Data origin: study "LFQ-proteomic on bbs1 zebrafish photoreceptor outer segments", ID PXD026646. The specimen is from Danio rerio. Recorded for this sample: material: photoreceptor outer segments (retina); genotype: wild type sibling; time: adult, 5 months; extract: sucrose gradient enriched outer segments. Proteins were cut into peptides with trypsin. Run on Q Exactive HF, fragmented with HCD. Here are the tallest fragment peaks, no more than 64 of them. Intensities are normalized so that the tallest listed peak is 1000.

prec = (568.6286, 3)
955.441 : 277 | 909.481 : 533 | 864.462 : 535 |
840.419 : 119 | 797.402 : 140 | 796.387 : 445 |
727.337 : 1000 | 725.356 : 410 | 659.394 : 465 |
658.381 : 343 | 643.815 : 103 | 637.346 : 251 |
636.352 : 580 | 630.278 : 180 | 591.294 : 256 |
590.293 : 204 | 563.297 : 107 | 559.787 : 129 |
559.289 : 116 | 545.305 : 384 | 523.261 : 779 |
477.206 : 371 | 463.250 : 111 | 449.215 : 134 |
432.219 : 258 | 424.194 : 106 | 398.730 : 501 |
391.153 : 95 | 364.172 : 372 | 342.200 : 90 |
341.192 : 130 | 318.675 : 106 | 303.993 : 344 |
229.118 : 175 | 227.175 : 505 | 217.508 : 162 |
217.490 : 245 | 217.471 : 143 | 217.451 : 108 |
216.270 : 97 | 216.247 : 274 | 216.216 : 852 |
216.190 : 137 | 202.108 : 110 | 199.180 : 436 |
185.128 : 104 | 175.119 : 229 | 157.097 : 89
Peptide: HGASAVILDLPSSDGHK
How sure: 99%
Modifications: none | Calculated monoisotopic mass: 1702.8638 Da | Mass error: +0.1 ppm | Matched intensity: 31% | Bonds covered: 8 of 16 | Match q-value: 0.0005 | Source protein: 3-hydroxyacyl-CoA dehydrogenase type-2 (hsd17b10, Q5XJS8) | Residues: 32-48 | Precursor neutral mass: 1702.864 Da | Order not shown by the fragments: H1-A5, S12-D14, G15-K17
Marked peaks:
| m/z | ion |
|---|---|
| 318.675 | b7^2 |
| 341.192 | y3 |
| 342.200 | internal-ILD |
| 364.172 | y7^2 |
| 424.194 | b5 |
| 523.261 | b6 |
| 630.278 | y6 |
| 636.352 | b7 |
| 727.337 | y7 |
| 840.419 | y8 |
| 864.462 | b9 |
| 955.441 | y9 |